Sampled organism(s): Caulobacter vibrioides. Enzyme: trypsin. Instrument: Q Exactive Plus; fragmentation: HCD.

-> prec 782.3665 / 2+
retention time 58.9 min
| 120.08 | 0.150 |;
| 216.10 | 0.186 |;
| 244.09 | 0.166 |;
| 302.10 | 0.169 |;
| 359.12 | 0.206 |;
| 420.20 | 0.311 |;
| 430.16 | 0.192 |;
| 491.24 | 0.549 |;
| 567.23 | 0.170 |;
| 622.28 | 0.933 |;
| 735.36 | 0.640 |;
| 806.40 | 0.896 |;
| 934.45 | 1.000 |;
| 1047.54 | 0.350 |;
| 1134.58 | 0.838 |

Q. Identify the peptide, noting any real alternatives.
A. DDAGASLQAIMAGMGR
Reliability: 0.99
Lower-ranked matches: none

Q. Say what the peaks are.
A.
* 934.45 = y9+
* 622.28 = y6+
* 806.40 = y8+
* 1134.58 = y11+
* 735.36 = y7+
* 491.24 = y5+
* 1047.54 = y10+
* 420.20 = y4+
* 359.12 = b4+
* 430.16 = b5+
* 216.10 = internal GAS
* 302.10 = b3+
* 244.09 = internal DAG